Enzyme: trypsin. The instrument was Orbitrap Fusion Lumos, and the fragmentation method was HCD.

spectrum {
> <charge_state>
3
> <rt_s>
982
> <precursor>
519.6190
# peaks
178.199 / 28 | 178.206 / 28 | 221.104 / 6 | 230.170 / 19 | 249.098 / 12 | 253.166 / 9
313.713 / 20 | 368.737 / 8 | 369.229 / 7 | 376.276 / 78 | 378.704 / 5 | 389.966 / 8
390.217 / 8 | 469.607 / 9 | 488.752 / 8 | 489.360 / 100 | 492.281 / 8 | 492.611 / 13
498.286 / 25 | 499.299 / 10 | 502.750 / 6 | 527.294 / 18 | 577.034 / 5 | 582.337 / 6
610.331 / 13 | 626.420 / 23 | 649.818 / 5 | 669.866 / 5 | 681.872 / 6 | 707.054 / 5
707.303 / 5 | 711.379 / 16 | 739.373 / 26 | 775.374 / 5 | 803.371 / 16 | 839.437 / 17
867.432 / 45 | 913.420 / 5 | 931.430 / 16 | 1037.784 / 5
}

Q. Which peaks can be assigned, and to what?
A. y1 +K(+229.16) at 376.276, y2 +L at 489.360, y3 +H at 626.420, y3^2 at 313.713, b4 at 527.294, b6 +M(+15.99)E at 803.371, b7 +Q at 931.430, y4-17^2 at 369.229, b2-17 at 253.166, b5-64 at 610.331, b6-64 at 739.373, b7-64 at 867.432, b7-18 at 913.420, a4 at 499.299, a6 at 775.374, prec-64^3 at 498.286, cleaved tag at 230.170

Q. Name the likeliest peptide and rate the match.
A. LREQM(+15.99)EQHLK(+229.16) (prob. 99%)